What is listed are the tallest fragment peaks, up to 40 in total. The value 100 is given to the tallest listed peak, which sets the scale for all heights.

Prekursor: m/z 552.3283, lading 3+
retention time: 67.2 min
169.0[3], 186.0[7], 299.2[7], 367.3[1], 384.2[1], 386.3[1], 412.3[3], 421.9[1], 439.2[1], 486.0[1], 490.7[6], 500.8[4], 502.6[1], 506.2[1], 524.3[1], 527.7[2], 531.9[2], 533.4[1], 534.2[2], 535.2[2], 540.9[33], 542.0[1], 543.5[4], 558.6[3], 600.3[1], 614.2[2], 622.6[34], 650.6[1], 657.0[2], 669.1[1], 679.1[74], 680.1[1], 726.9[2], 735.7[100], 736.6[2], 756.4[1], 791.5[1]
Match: GQILQDPFLNLLRK
Chance of being right: 90%
PTMs: none
Molecular formula: C76H127N21O20
Share of listed intensity explained: 76%
Bonds covered: 5 of 13
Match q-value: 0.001
Order not shown by the fragments: G1-Q2, P7-K14
Fragment annotation: 500.8 y8 2+ | 558.6 y9 2+ | 622.6 y10 2+ | 679.1 y11 2+ | 735.7 y12 2+ | 490.7 y12 3+ | 186.0 b2 | 299.2 b3 | 412.3 b4 | 169.0 b2-NH3

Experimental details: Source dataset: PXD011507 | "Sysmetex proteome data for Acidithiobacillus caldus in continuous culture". The sample material stems from Acidithiobacillus caldus. Conditions of this sample: strain: DSM 8584; genome: GCF_000175575.2; setting: axenic continuous culture, 38 °C; medium: Mackintosh basal salt medium with 5 mM potassium tetrathionate, pH 2.0. Protease for the digest: trypsin. These are CID spectra acquired on LTQ Orbitrap Elite. The fragment scans are low resolution (about ±0.5 m/z).